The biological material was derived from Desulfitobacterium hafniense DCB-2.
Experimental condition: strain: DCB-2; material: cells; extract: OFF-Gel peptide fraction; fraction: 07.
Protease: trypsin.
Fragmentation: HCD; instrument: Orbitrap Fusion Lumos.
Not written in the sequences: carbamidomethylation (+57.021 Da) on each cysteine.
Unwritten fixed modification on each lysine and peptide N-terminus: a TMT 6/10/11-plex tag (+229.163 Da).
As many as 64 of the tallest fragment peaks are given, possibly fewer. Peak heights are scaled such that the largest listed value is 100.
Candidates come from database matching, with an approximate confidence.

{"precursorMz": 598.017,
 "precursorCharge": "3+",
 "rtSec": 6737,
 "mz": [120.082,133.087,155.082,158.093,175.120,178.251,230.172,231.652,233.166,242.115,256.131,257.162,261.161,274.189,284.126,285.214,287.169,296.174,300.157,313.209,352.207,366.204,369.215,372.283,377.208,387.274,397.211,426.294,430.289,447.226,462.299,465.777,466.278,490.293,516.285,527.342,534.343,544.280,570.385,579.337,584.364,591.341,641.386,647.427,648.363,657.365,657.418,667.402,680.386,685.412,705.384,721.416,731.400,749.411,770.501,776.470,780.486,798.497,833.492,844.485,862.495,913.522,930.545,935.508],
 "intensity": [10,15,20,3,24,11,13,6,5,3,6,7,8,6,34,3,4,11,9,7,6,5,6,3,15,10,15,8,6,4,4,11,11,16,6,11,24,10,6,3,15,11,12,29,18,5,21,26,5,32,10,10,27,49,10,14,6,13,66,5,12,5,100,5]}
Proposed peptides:
#1 M[Oxidation]ITGTLPGELFIVR (prob. 0.99)
PTMs: oxidation on M1 | Formula: C79[13C]4H139N18[15N]O22S | Monoisotopic mass: 1791.0167 Da | Intensity explained: 78% | Cleavages seen: 13 of 13 | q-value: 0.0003 | Stretches of unproven order: none
Peak annotations: 120.082 imm F, 155.082 PG internal, 158.093 y1-NH3, 175.120 y1, 230.172 intact tag, 233.166 LF-CO internal, 257.162 y2-NH3, 261.161 LF internal, 274.189 y2, 284.126 PGE internal, 300.157 GEL internal, 369.215 GTLP internal, 377.208 b1, 387.274 y3, 397.211 LPGE internal, 426.294 b2-CH4SO, 447.226 GELF internal, 462.299 a2, 465.777 y8^2, 466.278 y8^2 isotope, 490.293 b2, 527.342 b3-CH4SO, 534.343 y4, 544.280 PGELF internal, 584.364 b4-CH4SO, 591.341 b3, 647.427 y5, 648.363 b4, 657.365 PGELFI internal, 685.412 b5-CH4SO, 721.416 a5, 731.400 b5-H2O, 749.411 b5, 776.470 y6, 798.497 b6-CH4SO, 833.492 y7, 844.485 b6-H2O, 862.495 b6, 913.522 y8-NH3, 930.545 y8